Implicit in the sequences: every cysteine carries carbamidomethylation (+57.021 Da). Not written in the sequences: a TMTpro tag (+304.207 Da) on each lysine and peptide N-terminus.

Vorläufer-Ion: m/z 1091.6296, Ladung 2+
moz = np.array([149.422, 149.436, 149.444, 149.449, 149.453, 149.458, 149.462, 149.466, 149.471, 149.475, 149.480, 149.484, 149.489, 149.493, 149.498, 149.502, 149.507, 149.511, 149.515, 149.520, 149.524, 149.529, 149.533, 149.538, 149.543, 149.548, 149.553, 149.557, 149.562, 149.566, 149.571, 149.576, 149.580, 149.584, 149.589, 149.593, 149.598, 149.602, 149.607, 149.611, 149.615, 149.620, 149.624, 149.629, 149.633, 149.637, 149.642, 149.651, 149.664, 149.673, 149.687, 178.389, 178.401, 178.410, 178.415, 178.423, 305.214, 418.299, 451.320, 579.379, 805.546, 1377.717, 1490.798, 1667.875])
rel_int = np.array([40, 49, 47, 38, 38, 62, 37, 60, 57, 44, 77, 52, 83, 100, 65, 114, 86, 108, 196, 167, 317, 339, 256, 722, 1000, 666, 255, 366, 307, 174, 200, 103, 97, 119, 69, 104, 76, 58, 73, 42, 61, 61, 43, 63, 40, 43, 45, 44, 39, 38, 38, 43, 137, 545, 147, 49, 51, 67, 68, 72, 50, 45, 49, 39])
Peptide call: LLSDQSDQSVLIQK (very low, 30%); else another sequence or form (moderate, 70%)
Precursor neutral mass: 2181.245 Da
Labelled peaks: 451.320 is y1, 579.379 is y2, 805.546 is y4, 418.299 is b1, 1377.717 is b10, 1490.798 is b11, 305.214 is whole tag

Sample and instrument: This sample is of Homo sapiens origin. Sample conditions: strain: HCT116; material: cell lysate; extract: soluble fraction after 48-58 °C heat gradient; multiplexed treatments: water control, O-acetyl-ADP-ribose, ADP-ribose, nicotinamide, NAD, AMP (1 mM each). For digestion, trypsin was used. Mass spectrometer: Orbitrap Fusion Lumos. Fragmentation method: HCD.